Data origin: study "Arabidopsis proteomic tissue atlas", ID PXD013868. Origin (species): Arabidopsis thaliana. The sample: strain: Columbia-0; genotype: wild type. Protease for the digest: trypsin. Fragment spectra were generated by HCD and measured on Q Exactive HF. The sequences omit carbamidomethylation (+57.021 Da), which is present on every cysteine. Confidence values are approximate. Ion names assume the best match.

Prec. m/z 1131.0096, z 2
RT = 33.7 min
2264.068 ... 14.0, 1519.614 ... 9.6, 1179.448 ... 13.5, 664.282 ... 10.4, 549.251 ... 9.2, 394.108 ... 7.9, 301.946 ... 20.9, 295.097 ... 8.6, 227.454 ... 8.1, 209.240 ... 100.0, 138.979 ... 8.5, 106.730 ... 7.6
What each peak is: 549.251 is y5; 664.282 is y6; 1179.448 is y11; 1519.614 is y14
Top candidate: LISNEANPDKPDSTDDADESK
ID confidence: tentative, 60%
Runners-up: other - tentative, 40%
Measured neutral mass: 2260.005 Da